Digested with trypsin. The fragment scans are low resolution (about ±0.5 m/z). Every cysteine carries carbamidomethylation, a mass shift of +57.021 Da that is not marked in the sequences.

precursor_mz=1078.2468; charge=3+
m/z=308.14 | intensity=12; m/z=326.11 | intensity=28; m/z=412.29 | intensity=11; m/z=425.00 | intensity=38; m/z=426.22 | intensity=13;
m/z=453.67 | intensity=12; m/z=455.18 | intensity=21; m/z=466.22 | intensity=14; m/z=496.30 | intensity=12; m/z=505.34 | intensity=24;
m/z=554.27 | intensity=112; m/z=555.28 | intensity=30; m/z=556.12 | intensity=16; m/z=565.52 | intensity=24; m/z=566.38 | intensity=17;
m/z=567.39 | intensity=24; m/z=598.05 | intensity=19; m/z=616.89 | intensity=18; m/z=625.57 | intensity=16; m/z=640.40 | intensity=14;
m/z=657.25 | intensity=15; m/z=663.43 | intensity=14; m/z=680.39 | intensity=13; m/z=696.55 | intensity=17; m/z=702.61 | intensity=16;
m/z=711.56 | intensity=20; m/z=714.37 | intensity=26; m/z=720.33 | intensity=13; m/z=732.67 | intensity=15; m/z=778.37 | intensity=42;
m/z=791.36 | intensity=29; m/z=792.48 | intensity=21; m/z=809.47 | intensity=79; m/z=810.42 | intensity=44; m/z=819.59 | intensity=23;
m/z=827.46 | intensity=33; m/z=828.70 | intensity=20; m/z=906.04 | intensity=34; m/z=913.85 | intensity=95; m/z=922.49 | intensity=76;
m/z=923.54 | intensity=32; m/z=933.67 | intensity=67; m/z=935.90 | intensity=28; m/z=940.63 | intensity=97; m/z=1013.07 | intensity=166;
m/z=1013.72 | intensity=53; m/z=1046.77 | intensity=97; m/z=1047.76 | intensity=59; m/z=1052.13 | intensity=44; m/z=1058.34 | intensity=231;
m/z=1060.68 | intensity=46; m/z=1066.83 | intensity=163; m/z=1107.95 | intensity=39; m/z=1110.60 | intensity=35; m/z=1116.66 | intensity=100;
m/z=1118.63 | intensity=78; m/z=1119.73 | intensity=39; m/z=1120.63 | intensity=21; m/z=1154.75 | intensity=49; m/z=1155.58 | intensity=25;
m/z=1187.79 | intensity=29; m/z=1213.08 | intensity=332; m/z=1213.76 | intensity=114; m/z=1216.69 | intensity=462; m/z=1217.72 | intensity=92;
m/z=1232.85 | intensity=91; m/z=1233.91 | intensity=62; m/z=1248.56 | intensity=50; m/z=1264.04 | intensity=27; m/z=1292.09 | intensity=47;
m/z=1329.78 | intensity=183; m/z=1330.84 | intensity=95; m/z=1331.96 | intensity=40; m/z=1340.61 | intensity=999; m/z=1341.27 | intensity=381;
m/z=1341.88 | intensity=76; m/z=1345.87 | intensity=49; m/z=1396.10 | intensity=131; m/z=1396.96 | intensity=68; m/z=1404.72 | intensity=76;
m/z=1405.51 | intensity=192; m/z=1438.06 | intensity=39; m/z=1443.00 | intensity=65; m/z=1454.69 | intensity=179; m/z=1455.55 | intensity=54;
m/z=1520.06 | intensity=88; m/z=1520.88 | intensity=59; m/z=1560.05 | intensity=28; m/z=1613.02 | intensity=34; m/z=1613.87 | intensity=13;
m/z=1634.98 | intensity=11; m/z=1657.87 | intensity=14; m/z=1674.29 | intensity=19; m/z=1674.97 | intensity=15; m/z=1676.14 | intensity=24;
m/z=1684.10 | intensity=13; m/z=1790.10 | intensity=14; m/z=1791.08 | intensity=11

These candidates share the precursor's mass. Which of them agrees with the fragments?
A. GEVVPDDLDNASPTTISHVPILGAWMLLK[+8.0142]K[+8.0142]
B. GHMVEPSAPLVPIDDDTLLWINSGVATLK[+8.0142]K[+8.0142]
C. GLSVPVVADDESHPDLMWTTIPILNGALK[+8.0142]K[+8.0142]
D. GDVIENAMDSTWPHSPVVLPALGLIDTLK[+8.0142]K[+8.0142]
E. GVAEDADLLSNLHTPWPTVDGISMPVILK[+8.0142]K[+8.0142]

Candidate B: GHMVEPSAPLVPIDDDTLLWINSGVATLK[+8.0142]K[+8.0142]. Matched b and y fragment ions: 3 for A, 27 for B, 2 for C, 2 for D and 5 for E.

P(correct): 99%
Peak annotations: 505.34 y4 | 819.59 y8 | 933.67 y9 | 1046.77 y10 | 1232.85 y11 | 1345.87 y12 | 1560.05 y14 | 1790.10 y16 | 1058.34 y19^2+ | 1107.95 y20^2+ | 1213.08 y22^2+ | 1248.56 y23^2+ | 1292.09 y24^2+ | 1340.61 y25^2+ | 1454.69 y27^2+ | 1520.06 y28^2+ | 554.27 b5 | 809.47 b8 | 1118.63 b11 | 1396.10 y26-H2O^2+ | 791.36 b8-H2O | 555.28 b5 M+1 | 810.42 b8 M+1 | 1047.76 y10 M+1 | 1119.73 b11 M+1 | 1233.91 y11 M+1 | 1791.08 y16 M+1